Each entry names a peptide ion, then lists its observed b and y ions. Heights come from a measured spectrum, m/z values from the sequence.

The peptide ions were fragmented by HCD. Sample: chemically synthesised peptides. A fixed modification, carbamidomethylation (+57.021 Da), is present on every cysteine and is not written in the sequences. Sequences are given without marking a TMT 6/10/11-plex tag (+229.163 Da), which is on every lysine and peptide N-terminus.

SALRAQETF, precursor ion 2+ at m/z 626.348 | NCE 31
166.086 / 28 [y1],
267.134 / 46 [y2],
317.202 / 19 [b1],
329.216 / 27 [b4²⁺],
364.734 / 16 [b5²⁺],
388.239 / 18 [b2],
396.177 / 4 [y3],
428.764 / 17 [b6²⁺],
493.285 / 100 [b7²⁺],
501.323 / 27 [b3],
524.235 / 3 [y4],
543.809 / 81 [b8²⁺],
657.424 / 8 [b4],
728.462 / 8 [b5],
751.373 / 11 [y6],
864.457 / 11 [y7],
935.495 / 26 [y8],
985.563 / 10 [b7],
1086.610 / 5 [b8]

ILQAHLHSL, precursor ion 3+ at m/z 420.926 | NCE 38
110.071 / 100 [Imm-H],
132.102 / 13 [y1],
219.134 / 8 [y2],
343.254 / 56 [b1],
356.193 / 11 [y3],
396.750 / 20 [b5²⁺],
453.292 / 4 [b6²⁺],
456.338 / 39 [b2],
469.277 / 2 [y4],
521.822 / 3 [b7²⁺],
584.397 / 34 [b3],
655.434 / 38 [b4],
792.493 / 13 [b5],
905.577 / 6 [b6]

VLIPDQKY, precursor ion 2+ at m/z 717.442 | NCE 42
329.239 / 73 [b1],
442.323 / 100 [b2],
539.339 / 13 [y2],
555.407 / 35 [b3],
667.398 / 34 [y3],
767.486 / 9 [b5],
782.425 / 7 [y4],
879.477 / 63 [y5],
895.545 / 1 [b6],
992.561 / 6 [y6],
1105.646 / 5 [y7]

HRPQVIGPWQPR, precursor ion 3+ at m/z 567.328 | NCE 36
175.119 / 49 [y1],
262.169 / 8 [b2²⁺],
272.172 / 25 [y2],
310.695 / 15 [b3²⁺],
342.185 / 12 [y5²⁺],
367.229 / 14 [b1],
370.696 / 4 [y6²⁺],
374.724 / 16 [b4²⁺],
400.230 / 10 [y3],
424.259 / 14 [b5²⁺],
480.801 / 15 [b6²⁺],
509.311 / 65 [b7²⁺],
523.330 / 15 [b2],
557.838 / 20 [b8²⁺],
586.310 / 12 [y4],
620.383 / 48 [b3],
650.877 / 36 [b9²⁺],
667.378 / 14 [y11²⁺],
683.362 / 28 [y5],
714.907 / 41 [b10²⁺],
740.384 / 100 [y6],
748.442 / 6 [b4],
853.468 / 53 [y7],
952.536 / 15 [y8],
960.594 / 6 [b6],
1017.616 / 9 [b7],
1177.648 / 32 [y10]

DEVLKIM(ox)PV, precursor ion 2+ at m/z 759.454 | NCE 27
215.139 / 9 [y2],
345.197 / 7 [b1],
362.174 / 4 [y3],
474.240 / 6 [b2],
475.258 / 2 [y4],
522.329 / 9 [b5²⁺],
522.838 / 2 [y7²⁺],
573.308 / 5 [b3],
578.871 / 20 [b6²⁺],
652.388 / 100 [b7²⁺],
686.392 / 6 [b4],
700.915 / 10 [b8²⁺],
832.516 / 2 [y5],
945.600 / 4 [y6],
1043.650 / 3 [b5],
1044.669 / 3 [y7],
1156.734 / 3 [b6],
1173.711 / 2 [y8],
1303.770 / 2 [b7]

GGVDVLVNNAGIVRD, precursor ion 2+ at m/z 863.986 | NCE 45
287.192 / 12 [b1],
290.146 / 5 [y2],
344.213 / 21 [b2],
389.214 / 5 [y3],
443.282 / 9 [b3],
558.308 / 100 [b4],
559.320 / 16 [y5],
585.336 / 2 [y11²⁺],
630.357 / 5 [y6],
657.377 / 57 [b5],
744.400 / 5 [y7],
770.461 / 43 [b6],
858.443 / 5 [y8],
869.529 / 10 [b7],
957.511 / 3 [y9],
983.572 / 5 [b8],
1070.595 / 3 [y10],
1097.615 / 2 [b9],
1169.664 / 12 [y11],
1440.781 / 2 [y14]

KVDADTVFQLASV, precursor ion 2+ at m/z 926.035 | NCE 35
118.086 / 1 [y1],
205.118 / 11 [y2],
544.821 / 68 [b6²⁺],
587.428 / 6 [b1],
594.355 / 100 [b7²⁺],
667.890 / 77 [b8²⁺],
686.497 / 2 [b2],
731.919 / 97 [b9²⁺],
788.461 / 11 [b10²⁺],
801.523 / 8 [b3],
823.980 / 3 [b11²⁺],
872.561 / 1 [b4],
987.588 / 9 [b5],
1088.635 / 8 [b6],
1187.704 / 10 [b7],
1334.772 / 9 [b8],
1462.831 / 3 [b9]